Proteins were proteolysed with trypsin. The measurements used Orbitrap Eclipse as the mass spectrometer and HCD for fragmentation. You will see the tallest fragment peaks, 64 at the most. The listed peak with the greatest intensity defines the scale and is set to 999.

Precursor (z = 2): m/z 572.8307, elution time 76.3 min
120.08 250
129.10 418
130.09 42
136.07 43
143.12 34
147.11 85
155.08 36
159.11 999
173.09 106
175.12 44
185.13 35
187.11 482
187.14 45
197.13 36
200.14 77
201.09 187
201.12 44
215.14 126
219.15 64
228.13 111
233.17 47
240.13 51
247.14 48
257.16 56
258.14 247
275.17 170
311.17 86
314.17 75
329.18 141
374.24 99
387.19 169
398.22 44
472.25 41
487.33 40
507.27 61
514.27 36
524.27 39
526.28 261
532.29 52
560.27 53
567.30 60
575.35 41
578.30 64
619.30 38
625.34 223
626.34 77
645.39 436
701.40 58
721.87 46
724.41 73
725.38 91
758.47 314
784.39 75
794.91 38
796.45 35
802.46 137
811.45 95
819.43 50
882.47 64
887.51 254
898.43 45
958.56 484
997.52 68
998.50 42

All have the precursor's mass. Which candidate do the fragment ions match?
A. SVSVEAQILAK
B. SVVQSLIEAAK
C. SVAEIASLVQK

SVAEIASLVQK (C).

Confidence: 99%
Ions assigned: y1 at 147.11 | y2 at 275.17 | y3 at 374.24 | y4 at 487.33 | y6 at 645.39 | y7 at 758.47 | y8 at 887.51 | y9 at 958.56 | b2 at 187.11 | b3 at 258.14 | b4 at 387.19 | y1-H2O at 129.10 | y1-NH3 at 130.09 | y2-H2O at 257.16 | b3-H2O at 240.13 | a2 at 159.11 | internal AE-CO at 173.09 | internal IA at 185.13 | internal VQ-CO at 200.14 | internal AE at 201.09 | internal SL at 201.12 | internal VQ at 228.13 | internal AEI at 314.17